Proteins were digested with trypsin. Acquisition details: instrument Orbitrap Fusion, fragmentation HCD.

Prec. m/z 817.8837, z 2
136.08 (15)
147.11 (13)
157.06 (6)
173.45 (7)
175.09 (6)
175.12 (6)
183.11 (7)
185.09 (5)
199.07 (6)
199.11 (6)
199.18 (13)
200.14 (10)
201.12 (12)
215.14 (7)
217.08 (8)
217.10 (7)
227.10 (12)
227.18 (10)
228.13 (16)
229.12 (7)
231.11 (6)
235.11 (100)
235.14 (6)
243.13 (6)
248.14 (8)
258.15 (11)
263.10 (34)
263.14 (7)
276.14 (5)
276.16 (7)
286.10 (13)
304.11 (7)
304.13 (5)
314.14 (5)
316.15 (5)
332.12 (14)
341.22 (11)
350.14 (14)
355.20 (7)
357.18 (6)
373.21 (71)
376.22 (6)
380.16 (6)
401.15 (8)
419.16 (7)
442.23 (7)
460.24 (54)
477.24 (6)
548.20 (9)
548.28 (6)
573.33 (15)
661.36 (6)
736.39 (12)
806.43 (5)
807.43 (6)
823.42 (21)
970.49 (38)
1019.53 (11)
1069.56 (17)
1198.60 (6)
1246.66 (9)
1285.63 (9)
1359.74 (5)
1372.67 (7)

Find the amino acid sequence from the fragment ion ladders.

Precursor m/z 817.8837, charge 2+, neutral mass 1633.753 Da.

From the C-terminus, the y series, with water plus one proton (19.018) as its origin:
y1 147.11: +128.09 = K
y2 276.16: +129.05 = E
y3 373.21: +97.05 = P
y4 460.24: +87.03 = S
y5 573.33: +113.09 = L/I
y6 736.39: +163.06 = Y
y7 823.42: +87.03 = S
y8 970.49: +147.07 = F
y9 1069.56: +99.07 = V
y10 1198.60: +129.04 = E
y11 1285.63: +87.03 = S
y12 1372.67: +87.04 = S
Spacing between the final y ion and MH+: 262.09 = a gap (could be D + F, or M + M, in either order)

b series, read from the N-terminus, starting from a proton (1.007):
b2 263.10: +262.09 = a gap (could be D + F, or M + M, in either order)
b3 350.14: +87.04 = S

What the steps support is [gap 262.09]SSEVFSYLSPEK; they leave the rest open. Mass does not tell L from I, so L stands for either.

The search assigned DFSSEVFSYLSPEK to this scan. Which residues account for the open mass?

262.09 Da is DF, whose residues add up to 262.095.
Total: 1633.751 Da calculated, 1633.753 Da from the precursor.

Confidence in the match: almost certain, 99%
Annotated peaks: 235.11 (a2) | 373.21 (y3) | 460.24 (y4) | 970.49 (y8) | 263.10 (b2) | 823.42 (y7) | 1069.56 (y9) | 136.08 (immonium Y) | 573.33 (y5) | 332.12 (b3-H2O) | 350.14 (b3) | 147.11 (y1) | 286.10 (internal-SSE-H2O) | 201.12 (internal-LS) | 227.10 (internal-PE) | 736.39 (y6) | 258.15 (y2-H2O) | 1285.63 (y11) | 548.20 (b5-H2O) | 217.08 (internal-SE) | 442.23 (y4-H2O) | 229.12 (internal-EV) | 419.16 (b4-H2O) | 355.20 (y3-H2O) | 1372.67 (y12) | 304.11 (internal-SSE) | 276.16 (y2) | 183.11 (internal-LS-H2O) | 1198.60 (y10) | 199.11 (internal-PE-CO) | 199.07 (internal-SE-H2O) | 314.14 (internal-SPE) | 185.09 (internal-SP) | 316.15 (internal-SEV)